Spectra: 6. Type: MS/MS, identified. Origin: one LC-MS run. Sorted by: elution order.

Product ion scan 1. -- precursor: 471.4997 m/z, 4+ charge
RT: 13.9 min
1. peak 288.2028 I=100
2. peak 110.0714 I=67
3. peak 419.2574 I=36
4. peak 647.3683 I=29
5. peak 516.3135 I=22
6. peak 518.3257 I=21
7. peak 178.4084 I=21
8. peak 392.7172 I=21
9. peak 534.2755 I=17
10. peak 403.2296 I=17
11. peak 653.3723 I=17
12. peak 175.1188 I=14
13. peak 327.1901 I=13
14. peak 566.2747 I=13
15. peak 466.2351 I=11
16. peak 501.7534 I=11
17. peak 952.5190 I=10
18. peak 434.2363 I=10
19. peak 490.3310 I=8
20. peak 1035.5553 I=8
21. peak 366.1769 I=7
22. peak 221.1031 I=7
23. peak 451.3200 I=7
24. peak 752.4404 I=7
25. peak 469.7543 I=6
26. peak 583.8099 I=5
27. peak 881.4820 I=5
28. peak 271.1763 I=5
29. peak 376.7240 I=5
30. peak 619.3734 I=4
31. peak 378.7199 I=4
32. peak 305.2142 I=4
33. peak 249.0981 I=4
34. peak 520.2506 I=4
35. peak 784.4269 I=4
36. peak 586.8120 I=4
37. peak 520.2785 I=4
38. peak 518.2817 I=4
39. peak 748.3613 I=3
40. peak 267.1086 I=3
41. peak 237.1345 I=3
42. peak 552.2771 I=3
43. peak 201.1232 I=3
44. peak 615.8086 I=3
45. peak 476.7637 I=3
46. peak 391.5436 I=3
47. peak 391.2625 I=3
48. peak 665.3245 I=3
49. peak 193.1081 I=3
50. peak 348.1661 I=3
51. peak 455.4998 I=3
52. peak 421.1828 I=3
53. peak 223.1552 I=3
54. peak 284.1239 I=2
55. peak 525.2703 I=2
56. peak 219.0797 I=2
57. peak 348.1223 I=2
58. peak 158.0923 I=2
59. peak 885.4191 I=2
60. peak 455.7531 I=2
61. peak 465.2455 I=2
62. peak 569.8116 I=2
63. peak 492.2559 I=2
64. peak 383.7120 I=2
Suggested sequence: (tmtpro)-NVEHM(ox)AEVHIDIR
Confidence: 99%
Theoretical neutral mass: 1881.9692 Da; Mass error: +0.3 ppm; Explained intensity: 80%
Annotated peaks:
175.12 y1
288.20 y2
403.23 y3
516.31 y4
653.37 y5
327.19 y5(2+)
752.44 y6
376.72 y6(2+)
881.48 y7
952.52 y8
476.76 y8(2+)
419.26 b1
518.33 b2
647.37 b3
784.43 b4
392.72 b4(2+)
466.24 b5(2+)
501.75 b6(2+)
566.27 b7(2+)
615.81 b8(2+)
158.09 y1-NH3
271.18 y2-NH3
1035.56 y9-CH4SO
383.71 b4-H2O(2+)
391.26 a1
490.33 a2
619.37 a3
455.50 prec-CH4SO(4+)
219.08 internal M(ox)A
237.13 internal VH
249.10 internal EH-H2O
267.11 internal EH
348.12 internal M(ox)AE
348.17 internal VEH-H2O
366.18 internal VEH
465.25 internal VHID
110.07 imm H
305.21 whole tag
455.75 prec-CH4SO(4+) iso1

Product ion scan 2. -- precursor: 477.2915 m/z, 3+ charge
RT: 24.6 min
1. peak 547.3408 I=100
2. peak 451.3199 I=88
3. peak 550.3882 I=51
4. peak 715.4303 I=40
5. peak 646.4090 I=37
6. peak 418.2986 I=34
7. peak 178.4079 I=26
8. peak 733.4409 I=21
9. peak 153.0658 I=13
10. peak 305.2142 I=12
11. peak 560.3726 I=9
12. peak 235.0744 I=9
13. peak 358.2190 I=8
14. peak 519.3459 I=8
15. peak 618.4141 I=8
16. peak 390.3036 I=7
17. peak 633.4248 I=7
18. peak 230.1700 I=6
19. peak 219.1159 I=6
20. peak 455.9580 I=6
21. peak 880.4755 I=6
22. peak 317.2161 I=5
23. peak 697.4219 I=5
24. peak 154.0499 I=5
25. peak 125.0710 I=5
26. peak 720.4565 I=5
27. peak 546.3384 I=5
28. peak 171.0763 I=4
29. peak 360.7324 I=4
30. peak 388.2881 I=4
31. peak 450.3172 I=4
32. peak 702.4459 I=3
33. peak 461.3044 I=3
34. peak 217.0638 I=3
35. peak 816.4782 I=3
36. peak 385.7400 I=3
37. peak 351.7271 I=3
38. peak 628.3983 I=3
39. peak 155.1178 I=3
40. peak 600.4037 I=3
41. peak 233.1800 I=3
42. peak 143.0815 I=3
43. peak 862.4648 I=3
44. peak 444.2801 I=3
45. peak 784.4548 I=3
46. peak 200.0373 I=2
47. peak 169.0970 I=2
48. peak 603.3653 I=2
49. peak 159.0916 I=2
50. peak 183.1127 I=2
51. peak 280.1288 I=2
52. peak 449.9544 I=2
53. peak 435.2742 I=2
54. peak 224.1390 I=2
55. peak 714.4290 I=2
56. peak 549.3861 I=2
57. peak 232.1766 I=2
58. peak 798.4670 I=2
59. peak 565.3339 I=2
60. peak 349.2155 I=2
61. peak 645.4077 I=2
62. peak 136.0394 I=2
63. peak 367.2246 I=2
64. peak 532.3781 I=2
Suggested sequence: (tmtpro)-LEVSM(ox)VK(tmtpro)
Confidence: 90%
Theoretical neutral mass: 1428.8507 Da; Mass error: +1.4 ppm; Explained intensity: 75%
Annotated peaks:
451.32 y1
550.39 y2
697.42 y3
349.22 y3(2+)
784.45 y4
418.30 b1
547.34 b2
646.41 b3
733.44 b4
880.48 b5
532.38 y2-H2O
633.42 y3-CH4SO
317.22 y3-CH4SO(2+)
720.46 y4-CH4SO
628.40 b3-H2O
715.43 b4-H2O
816.48 b5-CH4SO
862.46 b5-H2O
390.30 a1
519.35 a2
618.41 a3
455.96 prec-CH4SO(3+)
217.06 internal SM(ox)-H2O
235.07 internal SM(ox)
305.21 whole tag

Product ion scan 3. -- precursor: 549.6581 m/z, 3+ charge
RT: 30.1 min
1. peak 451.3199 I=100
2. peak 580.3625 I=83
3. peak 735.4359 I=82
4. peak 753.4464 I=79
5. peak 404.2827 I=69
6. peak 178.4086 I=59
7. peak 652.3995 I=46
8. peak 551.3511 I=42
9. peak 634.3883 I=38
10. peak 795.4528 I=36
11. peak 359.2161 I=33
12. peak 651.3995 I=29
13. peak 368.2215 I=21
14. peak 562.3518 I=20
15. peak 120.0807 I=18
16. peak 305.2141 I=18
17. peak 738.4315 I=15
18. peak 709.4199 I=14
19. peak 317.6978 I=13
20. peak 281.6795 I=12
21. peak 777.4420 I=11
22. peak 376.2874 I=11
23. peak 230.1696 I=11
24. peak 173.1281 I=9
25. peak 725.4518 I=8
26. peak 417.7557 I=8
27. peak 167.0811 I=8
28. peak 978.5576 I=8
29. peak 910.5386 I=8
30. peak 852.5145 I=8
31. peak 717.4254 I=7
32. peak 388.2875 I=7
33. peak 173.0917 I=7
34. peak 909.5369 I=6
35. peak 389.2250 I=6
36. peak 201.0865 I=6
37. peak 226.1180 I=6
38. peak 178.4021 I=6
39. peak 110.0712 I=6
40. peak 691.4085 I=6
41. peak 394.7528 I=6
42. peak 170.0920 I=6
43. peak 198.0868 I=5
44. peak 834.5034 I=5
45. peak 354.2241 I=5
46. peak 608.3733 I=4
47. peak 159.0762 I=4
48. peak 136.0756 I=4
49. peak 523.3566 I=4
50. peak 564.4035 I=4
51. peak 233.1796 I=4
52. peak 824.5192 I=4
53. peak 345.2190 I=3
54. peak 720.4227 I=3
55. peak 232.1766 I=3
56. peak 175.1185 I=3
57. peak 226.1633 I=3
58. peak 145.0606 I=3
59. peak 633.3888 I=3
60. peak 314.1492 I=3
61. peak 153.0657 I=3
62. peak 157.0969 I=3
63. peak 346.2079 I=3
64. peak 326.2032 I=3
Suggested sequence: (tmtpro)-VFTTVGSAEK(tmtpro)
Confidence: 99%
Theoretical neutral mass: 1645.9536 Da; Mass error: -0.7 ppm; Explained intensity: 74%
Annotated peaks:
451.32 y1
226.16 y1(2+)
580.36 y2
651.40 y3
326.20 y3(2+)
738.43 y4
795.45 y5
404.28 b1
551.35 b2
652.40 b3
753.45 b4
852.51 b5
909.54 b6
562.35 y2-H2O
281.68 y2-H2O(2+)
633.39 y3-H2O
720.42 y4-H2O
777.44 y5-H2O
389.23 y5-H2O(2+)
634.39 b3-H2O
735.44 b4-H2O
834.50 b5-H2O
978.56 b7-H2O
376.29 a1
523.36 a2
725.45 a4
824.52 a5
145.06 internal GS
157.10 internal VG
159.08 internal SA
173.09 internal AE-CO
201.09 internal AE
120.08 imm F
305.21 whole tag

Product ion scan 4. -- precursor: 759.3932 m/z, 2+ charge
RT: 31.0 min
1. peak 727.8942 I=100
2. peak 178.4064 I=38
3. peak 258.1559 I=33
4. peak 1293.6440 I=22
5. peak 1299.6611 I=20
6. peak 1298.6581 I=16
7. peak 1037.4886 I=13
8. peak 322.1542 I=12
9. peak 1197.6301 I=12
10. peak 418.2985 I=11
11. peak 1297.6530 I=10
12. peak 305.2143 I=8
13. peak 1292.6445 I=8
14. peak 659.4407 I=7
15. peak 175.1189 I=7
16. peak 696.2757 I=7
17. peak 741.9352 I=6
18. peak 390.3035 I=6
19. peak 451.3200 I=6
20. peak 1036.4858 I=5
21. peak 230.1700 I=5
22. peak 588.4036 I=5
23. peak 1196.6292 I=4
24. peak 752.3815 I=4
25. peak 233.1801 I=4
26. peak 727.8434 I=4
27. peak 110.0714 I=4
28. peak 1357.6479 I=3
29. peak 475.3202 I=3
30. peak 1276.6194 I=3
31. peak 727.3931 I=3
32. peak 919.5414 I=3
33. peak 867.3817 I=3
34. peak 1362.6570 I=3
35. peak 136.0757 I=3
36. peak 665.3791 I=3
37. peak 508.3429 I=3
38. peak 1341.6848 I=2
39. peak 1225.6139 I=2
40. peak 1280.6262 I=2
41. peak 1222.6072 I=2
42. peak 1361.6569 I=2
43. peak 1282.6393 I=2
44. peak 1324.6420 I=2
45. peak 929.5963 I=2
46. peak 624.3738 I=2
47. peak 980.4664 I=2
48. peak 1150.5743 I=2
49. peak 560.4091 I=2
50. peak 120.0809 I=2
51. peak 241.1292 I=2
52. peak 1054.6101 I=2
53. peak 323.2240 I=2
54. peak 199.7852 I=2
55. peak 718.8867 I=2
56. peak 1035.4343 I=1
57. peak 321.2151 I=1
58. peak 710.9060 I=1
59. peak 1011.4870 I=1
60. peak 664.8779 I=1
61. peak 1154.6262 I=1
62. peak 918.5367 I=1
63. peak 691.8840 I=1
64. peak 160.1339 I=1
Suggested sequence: (tmtpro)-IGLAVC(cam)YDM(ox)R
Confidence: 90%
Theoretical neutral mass: 1516.7703 Da; Mass error: +1.0 ppm; Explained intensity: 26%
Annotated peaks:
175.12 y1
322.15 y2
418.30 b1
475.32 b2
588.40 b3
659.44 b4
918.54 b6
1196.63 b8
258.16 y2-CH4SO
696.28 y5-CH4SO
1036.49 y9-CH4SO
390.30 a1
560.41 a3
727.39 prec-CH4SO(2+)
136.08 imm Y
305.21 whole tag

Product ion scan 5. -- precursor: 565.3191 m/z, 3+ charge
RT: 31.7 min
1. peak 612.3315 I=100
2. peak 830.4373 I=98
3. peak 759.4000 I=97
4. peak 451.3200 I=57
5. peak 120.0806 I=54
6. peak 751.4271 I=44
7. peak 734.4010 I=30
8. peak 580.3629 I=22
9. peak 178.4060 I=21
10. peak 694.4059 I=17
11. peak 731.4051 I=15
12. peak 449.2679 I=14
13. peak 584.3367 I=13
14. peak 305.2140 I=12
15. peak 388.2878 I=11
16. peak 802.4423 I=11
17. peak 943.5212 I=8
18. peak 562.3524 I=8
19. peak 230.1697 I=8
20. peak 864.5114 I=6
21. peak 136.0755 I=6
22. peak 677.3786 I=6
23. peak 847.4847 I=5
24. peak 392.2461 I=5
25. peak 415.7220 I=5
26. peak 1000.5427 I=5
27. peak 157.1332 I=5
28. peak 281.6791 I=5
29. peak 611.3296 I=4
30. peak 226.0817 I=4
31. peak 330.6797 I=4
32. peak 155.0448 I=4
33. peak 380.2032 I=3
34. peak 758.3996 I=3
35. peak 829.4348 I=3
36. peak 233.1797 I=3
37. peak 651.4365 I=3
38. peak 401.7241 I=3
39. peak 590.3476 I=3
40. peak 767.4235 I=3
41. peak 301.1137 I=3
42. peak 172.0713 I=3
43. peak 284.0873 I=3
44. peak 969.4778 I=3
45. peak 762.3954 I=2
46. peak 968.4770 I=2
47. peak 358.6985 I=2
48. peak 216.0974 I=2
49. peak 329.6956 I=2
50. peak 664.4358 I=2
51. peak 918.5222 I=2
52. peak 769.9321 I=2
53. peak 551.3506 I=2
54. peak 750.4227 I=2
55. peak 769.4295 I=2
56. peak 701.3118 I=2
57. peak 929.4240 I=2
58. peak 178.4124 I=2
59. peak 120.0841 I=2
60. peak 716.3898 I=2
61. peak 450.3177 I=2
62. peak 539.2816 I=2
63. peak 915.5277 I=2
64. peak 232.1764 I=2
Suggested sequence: (tmtpro)-SGYFALGNEK(tmtpro)
Confidence: 99%
Theoretical neutral mass: 1692.9332 Da; Mass error: +1.3 ppm; Explained intensity: 83%
Annotated peaks:
451.32 y1
580.36 y2
694.41 y3
751.43 y4
864.51 y5
392.25 b1
449.27 b2
612.33 b3
759.40 b4
830.44 b5
943.52 b6
1000.54 b7
562.35 y2-H2O
281.68 y2-H2O(2+)
677.38 y3-NH3
734.40 y4-NH3
847.48 y5-NH3
918.52 y6-NH3
584.34 a3
731.41 a4
802.44 a5
915.53 a6
172.07 internal GN
301.11 internal GNE
120.08 imm F
136.08 imm Y
305.21 whole tag

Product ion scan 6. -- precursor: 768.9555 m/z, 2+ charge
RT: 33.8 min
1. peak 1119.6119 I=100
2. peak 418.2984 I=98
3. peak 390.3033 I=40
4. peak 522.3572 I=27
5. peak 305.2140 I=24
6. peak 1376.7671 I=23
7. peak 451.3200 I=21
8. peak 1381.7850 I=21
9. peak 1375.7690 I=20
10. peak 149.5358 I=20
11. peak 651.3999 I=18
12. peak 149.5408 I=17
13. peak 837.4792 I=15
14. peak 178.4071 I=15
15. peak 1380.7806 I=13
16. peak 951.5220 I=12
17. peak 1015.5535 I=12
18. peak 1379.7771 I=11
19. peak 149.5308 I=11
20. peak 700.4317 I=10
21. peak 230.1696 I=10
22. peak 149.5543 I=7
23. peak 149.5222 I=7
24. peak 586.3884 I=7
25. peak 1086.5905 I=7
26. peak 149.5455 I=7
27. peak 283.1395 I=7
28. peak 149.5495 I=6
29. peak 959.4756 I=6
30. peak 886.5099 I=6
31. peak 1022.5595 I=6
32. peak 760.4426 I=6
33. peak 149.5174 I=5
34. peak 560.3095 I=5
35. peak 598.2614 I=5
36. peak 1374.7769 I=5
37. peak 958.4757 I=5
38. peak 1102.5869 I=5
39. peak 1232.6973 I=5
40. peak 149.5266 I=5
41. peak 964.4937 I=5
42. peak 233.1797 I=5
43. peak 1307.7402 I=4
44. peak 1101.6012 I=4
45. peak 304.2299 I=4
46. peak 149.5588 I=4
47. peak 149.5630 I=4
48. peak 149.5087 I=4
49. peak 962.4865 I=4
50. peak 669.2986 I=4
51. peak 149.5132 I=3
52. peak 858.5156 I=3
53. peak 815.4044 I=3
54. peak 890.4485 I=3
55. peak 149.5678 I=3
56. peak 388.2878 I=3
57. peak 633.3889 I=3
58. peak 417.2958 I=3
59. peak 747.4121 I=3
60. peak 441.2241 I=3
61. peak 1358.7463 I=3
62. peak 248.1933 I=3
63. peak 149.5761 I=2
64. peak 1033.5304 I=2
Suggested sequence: (tmtpro)-LPANWEAK(tmtpro)
Confidence: 99%
Theoretical neutral mass: 1535.8957 Da; Mass error: +0.5 ppm; Explained intensity: 61%
Annotated peaks:
451.32 y1
522.36 y2
651.40 y3
837.48 y4
951.52 y5
1022.56 y6
1119.61 y7
560.31 y7(2+)
418.30 b1
586.39 b3
700.43 b4
886.51 b5
1015.55 b6
1086.59 b7
633.39 y3-H2O
1101.60 y7-H2O
1102.59 y7-NH3
390.30 a1
858.52 a5
760.44 prec-NH3(2+)
283.14 internal PAN
598.26 internal PANWE
669.30 internal PANWEA
305.21 whole tag

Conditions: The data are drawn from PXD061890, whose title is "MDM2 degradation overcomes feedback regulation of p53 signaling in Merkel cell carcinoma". Organism: Homo sapiens. Digestion was done with trypsin. For these measurements the instrument was Orbitrap Fusion Lumos and fragmentation was done by HCD.